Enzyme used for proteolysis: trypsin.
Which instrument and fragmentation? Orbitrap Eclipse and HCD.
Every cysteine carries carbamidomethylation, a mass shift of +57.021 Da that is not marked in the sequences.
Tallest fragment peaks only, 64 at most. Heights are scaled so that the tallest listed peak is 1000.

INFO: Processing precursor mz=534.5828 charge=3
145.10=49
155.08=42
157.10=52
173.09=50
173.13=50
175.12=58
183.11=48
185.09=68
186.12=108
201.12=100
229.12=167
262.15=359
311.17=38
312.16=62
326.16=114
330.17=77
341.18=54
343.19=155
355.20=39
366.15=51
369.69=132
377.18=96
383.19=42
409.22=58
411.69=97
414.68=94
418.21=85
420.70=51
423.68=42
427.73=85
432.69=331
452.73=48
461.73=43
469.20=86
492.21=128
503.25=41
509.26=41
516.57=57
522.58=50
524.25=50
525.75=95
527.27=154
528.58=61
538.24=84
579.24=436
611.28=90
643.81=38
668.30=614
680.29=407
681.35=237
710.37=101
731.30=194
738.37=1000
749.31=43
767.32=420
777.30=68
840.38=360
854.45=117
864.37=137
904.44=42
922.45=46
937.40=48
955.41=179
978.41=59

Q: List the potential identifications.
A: WRPSPGGPSTSDDSR
Confidence in the match: confident

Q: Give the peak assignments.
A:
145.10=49 ?
155.08=42 internal PG
157.10=52 internal PS-CO
173.09=50 ?
173.13=50 ?
175.12=58 y1
183.11=48 ?
185.09=68 internal PS
186.12=108 ?
201.12=100 ?
229.12=167 ?
262.15=359 y2
311.17=38 ?
312.16=62 ?
326.16=114 b2-NH3
330.17=77 ?
341.18=54 b6++
343.19=155 b2
355.20=39 ?
366.15=51 ?
369.69=132 b7++
377.18=96 y3
383.19=42 ?
409.22=58 ?
411.69=97 ?
414.68=94 ?
418.21=85 b8++
420.70=51 ?
423.68=42 y8-H2O++
427.73=85 ?
432.69=331 y8++
452.73=48 b9-H2O++
461.73=43 b9++
469.20=86 ?
492.21=128 y4
503.25=41 b10-H2O++
509.26=41 b4-H2O
516.57=57 ?
522.58=50 ?
524.25=50 ?
525.75=95 ?
527.27=154 b4
528.58=61 precursor-H2O+++
538.24=84 y11++
579.24=436 y5
611.28=90 ?
643.81=38 ?
668.30=614 ?
680.29=407 y6
681.35=237 b6
710.37=101 a7
731.30=194 ?
738.37=1000 b7
749.31=43 y7-H2O
767.32=420 y7
777.30=68 ?
840.38=360 ?
854.45=117 ?
864.37=137 y8
904.44=42 b9-H2O
922.45=46 b9
937.40=48 ?
955.41=179 ?
978.41=59 y10
Likely also present: LDTAGSDAYR [z=2] - b2 at 229.12, b3 at 330.17, y3 at 409.22, y4 at 524.25, y5 at 611.28, y6 at 668.30, y8 at 840.38, y9 at 955.41